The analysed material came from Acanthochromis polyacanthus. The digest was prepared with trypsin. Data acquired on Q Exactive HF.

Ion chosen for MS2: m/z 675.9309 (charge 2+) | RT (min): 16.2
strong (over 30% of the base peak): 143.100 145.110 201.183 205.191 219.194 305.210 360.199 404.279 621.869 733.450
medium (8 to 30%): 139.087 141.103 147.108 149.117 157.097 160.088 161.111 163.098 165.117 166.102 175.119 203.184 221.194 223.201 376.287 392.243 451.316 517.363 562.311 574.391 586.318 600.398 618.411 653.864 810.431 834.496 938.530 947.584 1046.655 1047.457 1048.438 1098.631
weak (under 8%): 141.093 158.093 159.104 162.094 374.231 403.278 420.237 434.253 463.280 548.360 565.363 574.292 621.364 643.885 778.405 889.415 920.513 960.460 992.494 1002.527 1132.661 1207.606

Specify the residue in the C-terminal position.
It is lysine (K).

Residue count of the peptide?
7 residues long.

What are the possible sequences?
  [iTRAQ8plex]-VLTPANK[iTRAQ8plex], 99%

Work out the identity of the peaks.
404.279 (b1); 733.450 (y4); 305.210 (tag ion); 517.363 (b2); 451.316 (y1); 618.411 (b3); 947.584 (y6); 600.398 (b3-H2O); 834.496 (y5); 376.287 (a1); 565.363 (y2)